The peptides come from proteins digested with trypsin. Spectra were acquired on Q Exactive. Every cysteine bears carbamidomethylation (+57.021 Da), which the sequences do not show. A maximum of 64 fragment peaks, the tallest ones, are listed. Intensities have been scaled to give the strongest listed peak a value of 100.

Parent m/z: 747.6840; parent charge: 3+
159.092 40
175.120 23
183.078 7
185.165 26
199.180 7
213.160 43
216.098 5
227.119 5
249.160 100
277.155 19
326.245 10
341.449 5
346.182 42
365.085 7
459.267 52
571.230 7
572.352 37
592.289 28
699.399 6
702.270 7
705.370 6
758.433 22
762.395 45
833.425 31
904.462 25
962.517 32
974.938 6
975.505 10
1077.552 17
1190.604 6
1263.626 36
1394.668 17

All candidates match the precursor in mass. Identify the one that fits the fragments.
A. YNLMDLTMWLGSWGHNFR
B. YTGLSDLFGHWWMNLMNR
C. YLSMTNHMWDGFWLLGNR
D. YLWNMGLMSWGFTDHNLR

The answer is C. Matched b and y ions per candidate: 1 for A, 1 for B, 10 for C and 2 for D.

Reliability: confident
Assignments:
mz,ion
159.092,imm. W
175.120,y1
216.098,int(TN)
249.160,a2
277.155,b2
346.182,y3
459.267,y4
572.352,y5
758.433,y6
962.517,y8
1077.552,y9
1263.626,y10
1394.668,y11